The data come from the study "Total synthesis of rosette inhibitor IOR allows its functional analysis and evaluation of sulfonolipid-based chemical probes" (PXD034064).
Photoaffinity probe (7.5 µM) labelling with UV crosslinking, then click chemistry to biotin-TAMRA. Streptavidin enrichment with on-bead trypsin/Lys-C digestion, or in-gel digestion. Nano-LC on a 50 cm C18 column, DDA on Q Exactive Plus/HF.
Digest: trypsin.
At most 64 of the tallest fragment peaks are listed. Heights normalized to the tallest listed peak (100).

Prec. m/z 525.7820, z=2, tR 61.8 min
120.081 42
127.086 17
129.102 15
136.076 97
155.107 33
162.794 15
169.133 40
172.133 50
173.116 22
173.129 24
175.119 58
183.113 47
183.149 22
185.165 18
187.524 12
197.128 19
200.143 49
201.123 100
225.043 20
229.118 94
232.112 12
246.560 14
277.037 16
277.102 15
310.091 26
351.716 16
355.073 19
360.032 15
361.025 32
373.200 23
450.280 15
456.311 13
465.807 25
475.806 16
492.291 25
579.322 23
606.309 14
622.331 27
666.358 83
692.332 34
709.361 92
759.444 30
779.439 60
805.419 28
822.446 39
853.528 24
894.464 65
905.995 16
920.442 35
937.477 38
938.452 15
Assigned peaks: 201.123 [a(2)], 229.118 [b(2)], 709.361 [y(5)], 175.119 [y(1)], 120.081 [immonium F], 822.446 [y(6)], 937.477 [y(7)], 920.442 [y(7)-NH3], 692.332 [y(5)-NH3], 805.419 [y(6)-NH3], 622.331 [y(4)]
Matches:
  IDLSEFK[Carbamyl]R, probability 0.70